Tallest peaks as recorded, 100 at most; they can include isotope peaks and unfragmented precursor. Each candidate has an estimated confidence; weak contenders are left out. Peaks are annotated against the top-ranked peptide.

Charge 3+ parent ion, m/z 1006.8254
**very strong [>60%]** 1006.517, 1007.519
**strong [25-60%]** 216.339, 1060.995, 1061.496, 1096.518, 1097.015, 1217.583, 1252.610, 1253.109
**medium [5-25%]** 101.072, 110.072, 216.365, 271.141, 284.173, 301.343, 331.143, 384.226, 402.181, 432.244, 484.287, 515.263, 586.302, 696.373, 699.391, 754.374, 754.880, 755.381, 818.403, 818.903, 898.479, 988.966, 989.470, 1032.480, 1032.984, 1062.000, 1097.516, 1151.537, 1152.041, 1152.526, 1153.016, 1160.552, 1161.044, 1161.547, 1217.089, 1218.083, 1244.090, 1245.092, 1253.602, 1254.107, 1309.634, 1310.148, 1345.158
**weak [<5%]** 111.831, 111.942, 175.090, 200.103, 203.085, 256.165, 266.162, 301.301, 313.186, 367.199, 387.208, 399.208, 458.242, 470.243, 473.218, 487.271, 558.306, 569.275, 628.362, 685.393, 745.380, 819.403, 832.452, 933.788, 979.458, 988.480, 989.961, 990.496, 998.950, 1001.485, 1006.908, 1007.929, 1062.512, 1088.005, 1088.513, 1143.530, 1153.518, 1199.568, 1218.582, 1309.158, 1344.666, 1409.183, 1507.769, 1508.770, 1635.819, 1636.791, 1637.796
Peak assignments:
284.173 y2 +HK
484.287 y4 +SL
696.373 y6 +PD
399.208 y7++ +T
1507.769 y14
754.374 y14++
1635.819 y16 +GA
818.403 y16++
988.966 y19++ +PED
1032.480 y20++ +S
1060.995 y21++ +G
1096.518 y22++ +A
1160.552 y23++ +Q
1217.089 y24++ +L
1252.610 y25++ +A
1309.158 y26++ +L
1344.666 y27++ +A
203.085 b2 +MA
331.143 b3 +Q
402.181 b4 +A
515.263 b5 +L
586.302 b6 +A
699.391 b7 +L
898.479 b9 +QA
266.162 y2-H2O
745.380 y14-H2O++
1088.005 y22-NH3++
1151.537 y23-H2O++
1152.041 y23-NH3++
1244.090 y25-NH3++
569.275 b6-NH3
175.090 a2
487.271 a5
558.306 a6
200.103 int AQ
256.165 int ALA
271.141 int AQA
313.186 int QAL
384.226 int AQAL
101.072 imm(Q)
110.072 imm(H)
754.880 y14++ M+1
755.381 y14++ M+2
818.903 y16++ M+1
819.403 y16++ M+2
989.470 y19++ M+1
1032.984 y20++ M+1
1061.496 y21++ M+1
1062.000 y21++ M+2
1088.513 y22-NH3++ M+1
1097.015 y22++ M+1
1097.516 y22++ M+2
1161.044 y23++ M+1
1161.547 y23++ M+2
1217.583 y24++ M+1
1218.083 y24++ M+2
1218.582 y24++ M+3
1253.109 y25++ M+1
1253.602 y25++ M+2
1254.107 y25++ M+3
1345.158 y27++ M+1
1508.770 y14 M+1
Sequence: MAQALALQAGSPEDGAPPRGSESTPDSLHK
ID confidence: 99%
Error: +1.0 ppm
Bond coverage: 16 of 29
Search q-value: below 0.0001
Taxon: Mus musculus

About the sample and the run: The material is from Mus musculus. Experimental condition: strain: C57BL/10J; extract: SDS lysate, MED FASP LysC and trypsin digest. Digestion was done with trypsin. Fragmentation: HCD; instrument: Q Exactive HF.